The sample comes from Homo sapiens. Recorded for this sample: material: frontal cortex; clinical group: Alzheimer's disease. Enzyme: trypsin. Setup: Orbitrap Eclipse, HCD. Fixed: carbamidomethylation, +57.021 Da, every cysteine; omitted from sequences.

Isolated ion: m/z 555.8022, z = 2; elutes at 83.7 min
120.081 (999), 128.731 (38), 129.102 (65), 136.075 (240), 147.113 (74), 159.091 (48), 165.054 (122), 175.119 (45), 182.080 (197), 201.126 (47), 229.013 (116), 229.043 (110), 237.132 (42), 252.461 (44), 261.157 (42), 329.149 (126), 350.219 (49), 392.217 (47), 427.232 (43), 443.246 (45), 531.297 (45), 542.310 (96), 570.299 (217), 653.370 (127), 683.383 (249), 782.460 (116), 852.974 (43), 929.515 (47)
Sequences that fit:
* LVHGYIVFY - 0.99
Molecular formula: C57H79N11O12
Calculated mass: 1109.5910 Da
Precursor mass error: -1.0 ppm
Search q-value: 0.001
From protein: Rho GTPase-activating protein 35 (ARHGAP35, Q9NRY4)
Protein positions: 851-859
Species: Homo sapiens
Neutral mass: 1109.590 Da
Peptide ends: one end was not made by the enzyme
Residues whose order the peaks leave open: L1-H3, G4-Y5
Peak assignments: imm. F = 120.08; b6 = 683.38; imm. Y = 136.08; b5 = 570.30; y1 = 182.08; y2 = 329.15; b7 = 782.46; a5 = 542.31; b3 = 350.22; b8 = 929.52; int. VH = 237.13